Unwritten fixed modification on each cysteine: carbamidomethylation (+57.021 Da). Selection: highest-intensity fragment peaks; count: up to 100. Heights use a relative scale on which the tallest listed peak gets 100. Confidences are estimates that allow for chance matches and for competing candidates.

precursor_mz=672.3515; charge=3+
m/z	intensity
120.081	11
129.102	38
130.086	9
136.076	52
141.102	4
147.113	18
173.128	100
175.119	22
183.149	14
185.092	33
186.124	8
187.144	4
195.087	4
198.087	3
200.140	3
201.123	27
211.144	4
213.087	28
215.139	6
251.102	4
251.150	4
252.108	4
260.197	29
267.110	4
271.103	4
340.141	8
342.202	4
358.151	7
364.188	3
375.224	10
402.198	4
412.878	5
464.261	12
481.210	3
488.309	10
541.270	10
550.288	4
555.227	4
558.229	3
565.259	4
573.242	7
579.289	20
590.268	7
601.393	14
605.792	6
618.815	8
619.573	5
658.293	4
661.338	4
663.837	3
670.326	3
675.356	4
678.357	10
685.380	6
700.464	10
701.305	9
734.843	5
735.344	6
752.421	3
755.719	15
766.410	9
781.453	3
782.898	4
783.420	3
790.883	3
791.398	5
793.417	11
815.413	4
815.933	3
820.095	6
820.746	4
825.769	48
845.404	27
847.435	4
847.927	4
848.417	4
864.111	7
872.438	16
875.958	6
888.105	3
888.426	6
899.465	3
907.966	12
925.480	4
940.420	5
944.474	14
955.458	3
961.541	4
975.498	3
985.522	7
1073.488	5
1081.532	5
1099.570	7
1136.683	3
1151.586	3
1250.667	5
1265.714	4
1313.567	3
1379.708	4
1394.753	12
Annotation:
y_1: 147.113
y_2: 260.197
y_3: 375.224
y_4: 488.309
y_5: 601.393
y_6: 700.464
y_8: 961.541
y_11: 1250.667
y_12: 1379.708
y_16++: 907.966
b_2: 201.123
b_3: 364.188
b_12++: 658.293
y_1-H2O: 129.102
y_1-NH3: 130.086
a_2: 173.128
internal-ILD: 342.202
internal-SGKE: 402.198
imm(Y): 136.076
Putative peptide: SLYSGKESTTNM(ox)VILDIK [99%]
Modified residues: oxidation on M12 | Theoretical neutral mass: 2014.0293 Da | Share of listed intensity explained: 37% | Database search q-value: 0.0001 | Source protein: Alpha-2-macroglobulin (LOC127362165, A0A8P4G730) | Position in protein: 1356-1373 | Species: Dicentrarchus labrax | Precursor neutral mass: 2014.033 Da | Order not shown by the fragments: S1-L2, S4-K6, S8-T10, N11-M12

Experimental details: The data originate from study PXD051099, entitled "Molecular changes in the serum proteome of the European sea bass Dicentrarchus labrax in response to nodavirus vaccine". Source species: Dicentrarchus labrax. Serum proteins run briefly into SDS-PAGE, excised as a single band, trypsin digested; peptides separated by reverse-phase nanoLC (Vanquish Neo) and analysed label-free on an Orbitrap Exploris 480. Conditions of this sample: material: blood serum. Proteins were proteolysed with trypsin. Spectra were acquired on Orbitrap Exploris 480.